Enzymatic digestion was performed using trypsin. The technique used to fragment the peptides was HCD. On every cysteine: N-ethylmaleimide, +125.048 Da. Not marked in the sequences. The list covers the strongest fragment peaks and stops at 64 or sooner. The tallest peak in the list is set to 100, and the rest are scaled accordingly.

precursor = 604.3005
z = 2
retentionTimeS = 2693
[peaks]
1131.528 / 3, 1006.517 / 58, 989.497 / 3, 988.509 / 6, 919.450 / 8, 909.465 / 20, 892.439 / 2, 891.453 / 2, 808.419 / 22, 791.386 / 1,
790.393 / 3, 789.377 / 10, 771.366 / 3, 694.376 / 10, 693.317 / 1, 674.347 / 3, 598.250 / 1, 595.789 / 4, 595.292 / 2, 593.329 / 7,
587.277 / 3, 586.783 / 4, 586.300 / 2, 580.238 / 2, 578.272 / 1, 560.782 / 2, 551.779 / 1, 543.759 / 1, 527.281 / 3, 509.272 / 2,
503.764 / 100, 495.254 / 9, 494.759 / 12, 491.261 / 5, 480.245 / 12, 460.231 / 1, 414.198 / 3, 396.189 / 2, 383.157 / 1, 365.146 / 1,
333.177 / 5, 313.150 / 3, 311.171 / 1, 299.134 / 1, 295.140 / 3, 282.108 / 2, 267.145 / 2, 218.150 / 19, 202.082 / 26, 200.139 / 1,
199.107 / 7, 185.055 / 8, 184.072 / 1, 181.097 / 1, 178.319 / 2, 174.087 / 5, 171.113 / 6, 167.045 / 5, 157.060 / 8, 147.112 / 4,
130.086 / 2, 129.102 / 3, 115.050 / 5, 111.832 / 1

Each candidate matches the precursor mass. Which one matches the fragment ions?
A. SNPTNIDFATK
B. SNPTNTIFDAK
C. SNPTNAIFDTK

Best fit: B

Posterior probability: 99%
Identified fragments:
y1-H2O: 129.102
y1-NH3: 130.086
y1: 147.112
PT-CO internal: 171.113
a2: 174.087
PT-H2O internal: 181.097
b2-H2O: 184.072
b2-NH3: 185.055
PT internal: 199.107
y2-H2O: 200.139
b2: 202.082
y2: 218.150
b3-NH3: 282.108
NPT-H2O internal: 295.140
b3: 299.134
NPT internal: 313.150
y3: 333.177
b4-NH3: 383.157
PTNT internal: 414.198
y4: 480.245
y9-H2O++: 494.759
y9-NH3++: 495.254
y9++: 503.764
PTNTI internal: 527.281
y10-H2O++: 551.779
y10++: 560.782
y5: 593.329
precursor-H2O++: 595.292
precursor-NH3++: 595.789
b6-NH3: 598.250
PTNTIF internal: 674.347
y6: 694.376
y7-NH3: 791.386
y7: 808.419
y8-H2O: 891.453
y8-NH3: 892.439
y8: 909.465
y9-H2O: 988.509
y9-NH3: 989.497
y9: 1006.517